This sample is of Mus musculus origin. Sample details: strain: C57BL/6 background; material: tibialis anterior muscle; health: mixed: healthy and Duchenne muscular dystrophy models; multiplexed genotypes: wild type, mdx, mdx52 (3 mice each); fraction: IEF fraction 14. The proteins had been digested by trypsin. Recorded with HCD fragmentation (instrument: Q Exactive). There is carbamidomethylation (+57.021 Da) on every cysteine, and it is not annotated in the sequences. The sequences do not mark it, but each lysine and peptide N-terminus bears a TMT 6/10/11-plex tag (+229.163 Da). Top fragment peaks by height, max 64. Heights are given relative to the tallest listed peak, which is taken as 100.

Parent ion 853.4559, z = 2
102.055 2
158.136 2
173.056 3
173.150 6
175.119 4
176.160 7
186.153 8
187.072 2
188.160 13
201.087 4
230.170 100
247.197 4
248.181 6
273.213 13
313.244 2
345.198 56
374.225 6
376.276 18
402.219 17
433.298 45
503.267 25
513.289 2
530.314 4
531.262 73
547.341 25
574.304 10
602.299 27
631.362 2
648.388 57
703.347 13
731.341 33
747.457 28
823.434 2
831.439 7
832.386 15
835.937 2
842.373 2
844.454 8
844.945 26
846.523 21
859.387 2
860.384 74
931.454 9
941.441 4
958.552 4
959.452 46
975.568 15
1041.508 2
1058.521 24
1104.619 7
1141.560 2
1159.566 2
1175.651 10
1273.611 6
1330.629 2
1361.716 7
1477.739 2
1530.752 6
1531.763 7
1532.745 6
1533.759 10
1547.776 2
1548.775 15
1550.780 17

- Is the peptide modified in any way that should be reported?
  No reportable modification.

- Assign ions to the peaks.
  376.276 [y1], 433.298 [y2], 547.341 [y3], 648.388 [y4], 747.457 [y5], 846.523 [y6], 975.568 [y7], 1104.619 [y8], 1175.651 [y9], 1361.716 [y11], 345.198 [b1], 402.219 [b2], 531.262 [b3], 602.299 [b4], 731.341 [b5], 860.384 [b6], 959.452 [b7], 1058.521 [b8], 1159.566 [b9], 1273.611 [b10], 1330.629 [b11], 530.314 [y3-NH3], 631.362 [y4-NH3], 842.373 [b6-H2O], 941.441 [b7-H2O], 1141.560 [b9-H2O], 374.225 [a2], 503.267 [a3], 574.304 [a4], 703.347 [a5], 832.386 [a6], 931.454 [a7], 844.454 [prec-H2O++], 844.945 [prec-NH3++], 187.072 [internal-GE], 201.087 [internal-EA], 102.055 [immonium E], 230.170 [tag ion]

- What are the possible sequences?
  DGEAEEVVTNGK
Estimated confidence: confident, 99%

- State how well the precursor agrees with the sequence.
  Using the theoretical m/z of 853.4541, one obtains an error of +2.1 ppm.